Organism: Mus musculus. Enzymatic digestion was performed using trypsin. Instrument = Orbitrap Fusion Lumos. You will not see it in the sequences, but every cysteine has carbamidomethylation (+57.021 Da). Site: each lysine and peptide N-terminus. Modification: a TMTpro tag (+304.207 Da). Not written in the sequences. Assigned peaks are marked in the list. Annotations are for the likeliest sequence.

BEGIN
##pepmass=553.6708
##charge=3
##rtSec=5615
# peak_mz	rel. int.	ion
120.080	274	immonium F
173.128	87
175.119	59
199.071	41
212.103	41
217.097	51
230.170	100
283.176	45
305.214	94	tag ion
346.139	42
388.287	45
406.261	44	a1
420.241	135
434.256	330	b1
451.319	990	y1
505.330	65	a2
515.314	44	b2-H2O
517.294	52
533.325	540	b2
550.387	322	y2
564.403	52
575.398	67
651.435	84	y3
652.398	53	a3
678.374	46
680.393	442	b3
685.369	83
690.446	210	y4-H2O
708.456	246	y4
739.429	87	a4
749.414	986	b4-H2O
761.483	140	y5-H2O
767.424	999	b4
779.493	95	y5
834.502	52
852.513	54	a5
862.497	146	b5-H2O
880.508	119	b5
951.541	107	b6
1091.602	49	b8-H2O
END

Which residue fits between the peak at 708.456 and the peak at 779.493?
The gap is 71.037, which matches alanine (A), residue mass 71.037.

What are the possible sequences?
EVFSIAGTVK
Estimated probability: 99%
Also possible: none close

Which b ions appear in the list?
b1, b2, b3, b4, b5 and b6.

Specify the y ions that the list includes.
y1, y2, y3, y4 and y5.

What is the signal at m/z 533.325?
It is b2 at m/z 533.325: the first 2 residues (EV), charge 1+.